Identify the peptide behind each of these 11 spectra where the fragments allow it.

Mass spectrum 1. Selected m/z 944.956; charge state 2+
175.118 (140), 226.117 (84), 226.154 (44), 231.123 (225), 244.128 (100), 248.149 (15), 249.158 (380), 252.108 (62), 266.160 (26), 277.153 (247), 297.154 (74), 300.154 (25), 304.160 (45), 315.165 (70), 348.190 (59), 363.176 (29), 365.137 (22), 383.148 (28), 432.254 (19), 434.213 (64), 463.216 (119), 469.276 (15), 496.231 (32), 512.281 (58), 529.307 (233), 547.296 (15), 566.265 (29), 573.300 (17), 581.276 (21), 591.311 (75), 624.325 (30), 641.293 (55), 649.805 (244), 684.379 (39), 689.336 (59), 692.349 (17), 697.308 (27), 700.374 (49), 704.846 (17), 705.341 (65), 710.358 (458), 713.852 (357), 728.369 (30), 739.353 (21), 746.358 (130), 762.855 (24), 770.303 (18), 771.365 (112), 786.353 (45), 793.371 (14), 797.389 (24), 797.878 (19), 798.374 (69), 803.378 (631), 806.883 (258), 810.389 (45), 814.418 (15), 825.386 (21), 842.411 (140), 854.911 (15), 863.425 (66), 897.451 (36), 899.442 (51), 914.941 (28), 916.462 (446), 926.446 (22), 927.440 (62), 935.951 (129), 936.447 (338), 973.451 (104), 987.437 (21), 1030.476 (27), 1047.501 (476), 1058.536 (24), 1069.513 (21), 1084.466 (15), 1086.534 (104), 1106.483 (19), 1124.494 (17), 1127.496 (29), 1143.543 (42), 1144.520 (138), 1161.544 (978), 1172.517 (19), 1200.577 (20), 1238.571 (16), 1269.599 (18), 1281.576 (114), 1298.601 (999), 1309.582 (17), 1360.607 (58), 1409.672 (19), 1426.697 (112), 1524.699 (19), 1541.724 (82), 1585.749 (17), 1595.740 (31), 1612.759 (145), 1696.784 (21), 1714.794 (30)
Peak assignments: 175.118 -> y1 +R; 304.160 -> y2 +E; 432.254 -> y3 +K; 529.307 -> y4 +P; 689.336 -> y5 +C[Carbamidomethyl]; 746.358 -> y6 +G; 803.378 -> y7 +G; 916.462 -> y8 +L; 1047.501 -> y9 +M; 1161.544 -> y10 +N; 581.276 -> y10^2+; 1298.601 -> y11 +H; 649.805 -> y11^2+; 1426.697 -> y12 +K; 713.852 -> y12^2+; 1541.724 -> y13 +D; 771.365 -> y13^2+; 1612.759 -> y14 +A; 806.883 -> y14^2+; 863.425 -> y15^2+ +I; 277.153 -> b2 +YI; 348.190 -> b3 +A; 463.216 -> b4 +D; 591.311 -> b5 +K; 728.369 -> b6 +H; 842.411 -> b7 +N; 973.451 -> b8 +M; 1086.534 -> b9 +L; 1200.577 -> b11 +GG; 1360.607 -> b12 +C[Carbamidomethyl]; 1585.749 -> b14 +PK; 1714.794 -> b15 +E; 512.281 -> y4-NH3; 786.353 -> y7-NH3; 899.442 -> y8-NH3; 1030.476 -> y9-NH3; 1144.520 -> y10-NH3; 1281.576 -> y11-NH3; 641.293 -> y11-NH3^2+; 1409.672 -> y12-NH3; 704.846 -> y12-H2O^2+; 705.341 -> y12-NH3^2+; 1524.699 -> y13-NH3; 762.855 -> y13-NH3^2+; 1595.740 -> y14-NH3; 797.878 -> y14-H2O^2+; 798.374 -> y14-NH3^2+; 854.911 -> y15-NH3^2+; 573.300 -> b5-H2O; 710.358 -> b6-H2O; 825.386 -> b7-NH3; 1069.513 -> b9-NH3; 1696.784 -> b15-H2O; 249.158 -> a2; 700.374 -> a6; 814.418 -> a7; 1058.536 -> a9; 935.951 -> prec-H2O^2+; 936.447 -> prec-NH3^2+; 226.154 -> internal PK; 244.128 -> internal DK; 252.108 -> internal HN; 266.160 -> internal KH; 300.154 -> internal IAD; 315.165 -> internal ADK; 383.148 -> internal HNM; 496.231 -> internal HNML
Putative IDs:
- YIADKHNMLGGC[Carbamidomethyl]PKER (very strong, 99%)

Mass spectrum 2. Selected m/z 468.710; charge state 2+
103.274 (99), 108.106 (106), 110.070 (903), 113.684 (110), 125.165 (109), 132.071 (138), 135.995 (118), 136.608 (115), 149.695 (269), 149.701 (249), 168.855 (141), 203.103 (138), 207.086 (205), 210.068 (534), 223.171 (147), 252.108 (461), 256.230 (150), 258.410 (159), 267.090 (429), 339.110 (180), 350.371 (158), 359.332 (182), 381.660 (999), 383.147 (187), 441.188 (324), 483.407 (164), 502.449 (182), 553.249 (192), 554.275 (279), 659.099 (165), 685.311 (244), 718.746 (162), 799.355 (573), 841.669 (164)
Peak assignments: 554.275 -> y4; 685.311 -> y5 +M; 252.108 -> b2 +NH; 383.147 -> b3 +M; 110.070 -> immonium H
Putative IDs:
- NHMFTMR (strong, 85%)

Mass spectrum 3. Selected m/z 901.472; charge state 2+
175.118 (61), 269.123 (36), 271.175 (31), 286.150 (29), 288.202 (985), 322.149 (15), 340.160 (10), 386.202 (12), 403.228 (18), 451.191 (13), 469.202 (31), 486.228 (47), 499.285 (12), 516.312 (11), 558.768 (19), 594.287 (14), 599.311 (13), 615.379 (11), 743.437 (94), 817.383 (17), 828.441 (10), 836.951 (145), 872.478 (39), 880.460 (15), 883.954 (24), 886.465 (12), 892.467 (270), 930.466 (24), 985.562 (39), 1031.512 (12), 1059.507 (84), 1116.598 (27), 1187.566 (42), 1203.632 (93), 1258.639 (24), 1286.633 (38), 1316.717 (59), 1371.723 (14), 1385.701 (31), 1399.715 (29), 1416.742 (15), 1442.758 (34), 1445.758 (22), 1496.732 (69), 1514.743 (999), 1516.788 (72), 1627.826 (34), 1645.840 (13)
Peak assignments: 175.118 -> y1 +R; 288.202 -> y2 +I; 403.228 -> y3 +D; 516.312 -> y4 +L; 615.379 -> y5 +V; 743.437 -> y7 +GA; 872.478 -> y8 +E; 985.562 -> y9 +L; 1116.598 -> y10 +M; 1203.632 -> y11 +S; 1316.717 -> y12 +I; 1445.758 -> y13 +E; 1516.788 -> y14 +A; 836.951 -> y15^2+ +R; 286.150 -> b2 +ER; 486.228 -> b4 +AE; 599.311 -> b5 +I; 817.383 -> b7 +SM; 930.466 -> b8 +L; 1059.507 -> b9 +E; 558.768 -> b10^2+ +G; 1187.566 -> b11 +A; 594.287 -> b11^2+; 1286.633 -> b12 +V; 1399.715 -> b13 +L; 1514.743 -> b14 +D; 1627.826 -> b15 +I; 271.175 -> y2-NH3; 386.202 -> y3-NH3; 499.285 -> y4-NH3; 828.441 -> y15-NH3^2+; 269.123 -> b2-NH3; 340.160 -> b3-NH3; 469.202 -> b4-NH3; 1496.732 -> b14-H2O; 1031.512 -> a9; 1258.639 -> a12; 1371.723 -> a13; 892.467 -> prec-H2O^2+
Putative IDs:
- ERAEISMLEGAVLDIR (very strong, 99%)

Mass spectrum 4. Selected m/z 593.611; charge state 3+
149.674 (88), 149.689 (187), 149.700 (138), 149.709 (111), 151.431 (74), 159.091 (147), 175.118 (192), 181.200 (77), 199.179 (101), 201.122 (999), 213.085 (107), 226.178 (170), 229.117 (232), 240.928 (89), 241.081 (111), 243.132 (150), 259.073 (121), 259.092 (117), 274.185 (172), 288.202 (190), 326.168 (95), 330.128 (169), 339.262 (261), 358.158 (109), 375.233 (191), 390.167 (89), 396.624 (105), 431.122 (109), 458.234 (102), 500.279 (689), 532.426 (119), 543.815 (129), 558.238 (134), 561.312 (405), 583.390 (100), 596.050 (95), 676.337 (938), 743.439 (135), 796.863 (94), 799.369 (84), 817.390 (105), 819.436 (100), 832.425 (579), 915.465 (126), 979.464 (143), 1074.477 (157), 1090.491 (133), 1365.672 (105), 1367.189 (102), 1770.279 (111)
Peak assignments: 175.118 -> y1 +R; 288.202 -> y2 +L; 375.233 -> y3 +S; 561.312 -> y4 +W; 676.337 -> y5 +D; 832.425 -> y7 +GV; 979.464 -> y8 +M[Oxidation]; 229.117 -> b2 +DL; 358.158 -> b3 +E; 558.238 -> b5 +EA; 915.465 -> y8-CH4SO; 1090.491 -> y9-H2O; 201.122 -> a2; 241.081 -> internal EE-H2O; 243.132 -> internal LE; 259.092 -> internal EE; 330.128 -> internal EEA; 390.167 -> internal LEM[Oxidation]; 159.091 -> immonium W
Putative IDs:
- DLEEALEM[Oxidation]GVDWSLR (very strong, 99%)

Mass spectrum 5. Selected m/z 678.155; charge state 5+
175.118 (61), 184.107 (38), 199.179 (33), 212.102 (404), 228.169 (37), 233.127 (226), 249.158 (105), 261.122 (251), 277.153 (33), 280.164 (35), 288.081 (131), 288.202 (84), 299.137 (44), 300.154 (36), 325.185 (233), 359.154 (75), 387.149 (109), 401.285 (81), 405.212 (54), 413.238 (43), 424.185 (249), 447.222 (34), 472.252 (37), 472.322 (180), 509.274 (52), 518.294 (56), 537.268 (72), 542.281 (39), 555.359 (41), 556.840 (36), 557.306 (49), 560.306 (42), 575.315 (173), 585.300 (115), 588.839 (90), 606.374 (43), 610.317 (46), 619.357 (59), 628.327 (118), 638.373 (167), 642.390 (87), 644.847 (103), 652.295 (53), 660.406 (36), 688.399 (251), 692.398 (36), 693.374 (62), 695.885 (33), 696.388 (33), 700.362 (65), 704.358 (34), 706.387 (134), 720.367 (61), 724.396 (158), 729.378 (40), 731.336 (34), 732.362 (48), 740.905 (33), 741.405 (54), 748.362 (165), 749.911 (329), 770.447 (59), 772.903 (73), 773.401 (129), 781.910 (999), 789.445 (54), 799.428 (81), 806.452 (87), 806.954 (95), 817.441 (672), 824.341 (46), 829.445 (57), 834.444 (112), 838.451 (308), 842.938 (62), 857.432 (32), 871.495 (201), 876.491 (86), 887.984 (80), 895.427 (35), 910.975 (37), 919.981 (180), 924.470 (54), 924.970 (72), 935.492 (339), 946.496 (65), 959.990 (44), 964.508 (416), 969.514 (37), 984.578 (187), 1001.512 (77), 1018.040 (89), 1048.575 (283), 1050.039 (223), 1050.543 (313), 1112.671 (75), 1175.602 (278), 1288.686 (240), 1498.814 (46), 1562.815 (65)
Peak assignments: 175.118 -> y1 +R; 288.202 -> y2 +I; 401.285 -> y3 +I; 472.322 -> y4 +A; 619.357 -> y5 +M[Oxidation]; 706.387 -> y6 +S; 834.444 -> y7 +Q; 935.492 -> y8 +T; 1048.575 -> y9 +L; 588.839 -> y10^2+ +K; 638.373 -> y11^2+ +V; 695.885 -> y12^2+ +D; 724.396 -> y13^2+ +G; 1562.815 -> y14 +D; 781.910 -> y14^2+; 838.451 -> y15^2+ +I; 919.981 -> y16^2+ +Y; 1001.512 -> y17^2+ +Y; 1050.039 -> y18^2+ +P; 700.362 -> y18^3+; 405.212 -> b3 +KFE; 518.294 -> b4 +L; 575.315 -> b5 +G; 688.399 -> b6 +L; 817.441 -> b7 +E; 964.508 -> b8 +F; 1175.602 -> b10 +PN; 1288.686 -> b11 +L; 644.847 -> b11^2+; 693.374 -> b12^2+ +P; 555.359 -> y5-CH4SO; 642.390 -> y6-CH4SO; 770.447 -> y7-CH4SO; 871.495 -> y8-CH4SO; 984.578 -> y9-CH4SO; 1112.671 -> y10-CH4SO; 556.840 -> y10-CH4SO^2+; 606.374 -> y11-CH4SO^2+; 692.398 -> y13-CH4SO^2+; 1498.814 -> y14-CH4SO; 749.911 -> y14-CH4SO^2+; 772.903 -> y14-H2O^2+; 773.401 -> y14-NH3^2+; 806.452 -> y15-CH4SO^2+; 829.445 -> y15-H2O^2+; 887.984 -> y16-CH4SO^2+; 910.975 -> y16-H2O^2+; 969.514 -> y17-CH4SO^2+; 1018.040 -> y18-CH4SO^2+; 557.306 -> b5-H2O; 799.428 -> b7-H2O; 946.496 -> b8-H2O; 660.406 -> a6; 789.445 -> a7; 184.107 -> internal PN-CO; 212.102 -> internal PN; 228.169 -> internal VK; 233.127 -> internal PY-CO; 249.158 -> internal YI-CO; 261.122 -> internal PY; 277.153 -> internal YI; 288.081 -> internal DGD; 300.154 -> internal ELG; 325.185 -> internal PNL; 387.149 -> internal DGDV; 413.238 -> internal ELGL; 424.185 -> internal PYY; 447.222 -> internal FELG; 472.252 -> internal FPNL; 537.268 -> internal LPYY; 585.300 -> internal PNLPY; 652.295 -> internal PYYID; 748.362 -> internal PNLPYY; 696.388 -> y12^2+ iso1; 806.954 -> y15-CH4SO^2+ iso1; 1050.543 -> y18^2+ iso1
Putative IDs:
- KFELGLEFPNLPYYIDGDVKLTQSM[Oxidation]AIIR (very strong, 99%)

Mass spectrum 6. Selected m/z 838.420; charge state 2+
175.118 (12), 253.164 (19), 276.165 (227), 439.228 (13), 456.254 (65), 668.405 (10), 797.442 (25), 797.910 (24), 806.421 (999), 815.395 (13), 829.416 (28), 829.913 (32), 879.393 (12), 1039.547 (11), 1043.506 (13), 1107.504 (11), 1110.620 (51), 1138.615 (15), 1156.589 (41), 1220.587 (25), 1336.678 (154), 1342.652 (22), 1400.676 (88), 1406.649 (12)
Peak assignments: 175.118 -> y1 +R; 276.165 -> y2 +T; 879.393 -> y7; 1107.504 -> y9 +VE; 1220.587 -> y10 +I; 1406.649 -> y12 +AD; 456.254 -> b4; 668.405 -> b6 +IV; 797.442 -> b7 +E; 1039.547 -> b9 +NQ; 1138.615 -> b10 +V; 1400.676 -> b12 +M[Oxidation]D; 815.395 -> y7-CH4SO; 1043.506 -> y9-CH4SO; 1156.589 -> y10-CH4SO; 1342.652 -> y12-CH4SO; 253.164 -> b2-NH3; 439.228 -> b4-NH3; 1336.678 -> b12-CH4SO; 1110.620 -> a10; 806.421 -> prec-CH4SO^2+; 829.416 -> prec-H2O^2+; 829.913 -> prec-NH3^2+
Putative IDs:
- IRADIVENQVM[Oxidation]DTR (very strong, 99%)

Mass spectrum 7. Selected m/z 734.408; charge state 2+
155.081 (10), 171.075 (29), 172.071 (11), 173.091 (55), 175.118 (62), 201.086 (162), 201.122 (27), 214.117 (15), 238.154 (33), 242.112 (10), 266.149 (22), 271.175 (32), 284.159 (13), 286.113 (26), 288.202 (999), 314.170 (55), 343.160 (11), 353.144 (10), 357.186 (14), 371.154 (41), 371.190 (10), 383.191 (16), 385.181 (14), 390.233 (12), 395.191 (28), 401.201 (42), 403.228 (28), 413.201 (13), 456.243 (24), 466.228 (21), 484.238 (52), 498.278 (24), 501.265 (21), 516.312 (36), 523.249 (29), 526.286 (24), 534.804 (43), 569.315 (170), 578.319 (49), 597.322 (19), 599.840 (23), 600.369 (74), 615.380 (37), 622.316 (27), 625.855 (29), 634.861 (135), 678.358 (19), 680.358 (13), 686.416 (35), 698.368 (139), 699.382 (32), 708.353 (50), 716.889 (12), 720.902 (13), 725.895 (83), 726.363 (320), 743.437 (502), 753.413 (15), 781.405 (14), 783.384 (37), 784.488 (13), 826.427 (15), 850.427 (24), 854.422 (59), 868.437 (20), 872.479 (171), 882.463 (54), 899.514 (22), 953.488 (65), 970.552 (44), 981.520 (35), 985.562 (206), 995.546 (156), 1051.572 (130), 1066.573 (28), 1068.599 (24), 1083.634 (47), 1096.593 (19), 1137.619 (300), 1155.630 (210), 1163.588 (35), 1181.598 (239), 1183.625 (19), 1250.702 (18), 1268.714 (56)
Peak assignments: 390.233 -> y4; 600.369 -> y6 +PI; 784.488 -> y8 +AI; 899.514 -> y9 +D; 970.552 -> y10 +A; 1083.634 -> y11 +L; 172.071 -> b2 +GN; 286.113 -> b3 +N; 385.181 -> b4 +V; 201.122 -> y2-NH3; 271.175 -> y3-H2O; 357.186 -> a4; 725.895 -> prec-NH3^2+
Putative IDs:
- GNNVLADAIPITAAK (strong, 90%)

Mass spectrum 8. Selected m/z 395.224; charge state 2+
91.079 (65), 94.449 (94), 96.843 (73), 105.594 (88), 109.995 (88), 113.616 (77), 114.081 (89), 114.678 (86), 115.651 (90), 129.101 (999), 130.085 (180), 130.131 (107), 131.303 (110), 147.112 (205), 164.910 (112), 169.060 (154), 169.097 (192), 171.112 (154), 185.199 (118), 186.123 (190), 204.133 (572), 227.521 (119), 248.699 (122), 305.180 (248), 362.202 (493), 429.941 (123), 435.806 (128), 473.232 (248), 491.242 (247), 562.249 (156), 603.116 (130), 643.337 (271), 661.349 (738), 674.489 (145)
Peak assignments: 147.112 -> y1 +K; 204.133 -> y2 +G; 305.180 -> y3 +T; 362.202 -> y4 +G; 491.242 -> y5 +E; 661.349 -> y7 +GL; 186.123 -> b2 +KG; 643.337 -> b7; 129.101 -> y1-H2O; 130.085 -> y1-NH3; 473.232 -> y5-H2O; 169.097 -> b2-NH3; 171.112 -> internal GL
Putative IDs:
- KGLEGTGK (very strong, 99%)

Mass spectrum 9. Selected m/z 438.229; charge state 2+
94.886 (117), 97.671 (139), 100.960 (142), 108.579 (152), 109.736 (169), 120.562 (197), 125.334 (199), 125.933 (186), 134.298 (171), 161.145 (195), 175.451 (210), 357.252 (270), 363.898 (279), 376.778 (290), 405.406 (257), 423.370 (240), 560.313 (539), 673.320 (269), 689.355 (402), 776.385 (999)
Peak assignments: none made
Putative IDs: unknown

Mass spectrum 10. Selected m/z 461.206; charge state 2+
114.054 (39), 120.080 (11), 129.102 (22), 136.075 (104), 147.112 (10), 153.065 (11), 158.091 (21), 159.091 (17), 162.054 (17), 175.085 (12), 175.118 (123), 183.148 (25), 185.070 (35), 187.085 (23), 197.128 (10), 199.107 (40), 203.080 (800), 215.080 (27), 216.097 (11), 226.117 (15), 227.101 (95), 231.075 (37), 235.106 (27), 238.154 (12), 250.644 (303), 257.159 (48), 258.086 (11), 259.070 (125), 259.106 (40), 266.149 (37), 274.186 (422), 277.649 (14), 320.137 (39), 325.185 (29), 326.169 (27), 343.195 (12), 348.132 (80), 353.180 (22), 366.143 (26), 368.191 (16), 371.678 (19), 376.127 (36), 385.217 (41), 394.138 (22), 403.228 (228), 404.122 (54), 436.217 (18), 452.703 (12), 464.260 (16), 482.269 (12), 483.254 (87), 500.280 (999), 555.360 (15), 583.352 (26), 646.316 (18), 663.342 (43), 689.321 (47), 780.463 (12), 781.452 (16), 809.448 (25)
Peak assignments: none made
Putative IDs: no confident match

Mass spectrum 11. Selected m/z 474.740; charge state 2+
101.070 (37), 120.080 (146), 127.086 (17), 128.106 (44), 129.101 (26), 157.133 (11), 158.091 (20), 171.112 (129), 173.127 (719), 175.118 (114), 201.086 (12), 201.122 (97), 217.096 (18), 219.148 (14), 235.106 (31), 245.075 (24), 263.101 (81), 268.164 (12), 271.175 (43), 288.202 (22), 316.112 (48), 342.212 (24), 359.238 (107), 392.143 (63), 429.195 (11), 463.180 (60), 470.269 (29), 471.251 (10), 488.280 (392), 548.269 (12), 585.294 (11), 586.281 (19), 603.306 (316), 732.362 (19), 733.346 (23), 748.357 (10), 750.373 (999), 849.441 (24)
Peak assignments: none made
Putative IDs: unidentified

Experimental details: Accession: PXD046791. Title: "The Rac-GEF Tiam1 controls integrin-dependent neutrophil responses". Sampled organism(s): Mus musculus. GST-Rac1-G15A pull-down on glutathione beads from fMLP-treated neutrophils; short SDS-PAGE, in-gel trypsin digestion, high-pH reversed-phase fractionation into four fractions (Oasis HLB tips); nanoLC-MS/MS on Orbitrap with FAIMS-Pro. Conditions of this sample: material: neutrophils; treatment: fMLP; bait GST-Rac1-G15A; extract: GST-Rac1-G15A pull-down, high-pH reversed-phase fractions. Digestion: trypsin. Acquisition: HCD on Orbitrap Fusion Lumos.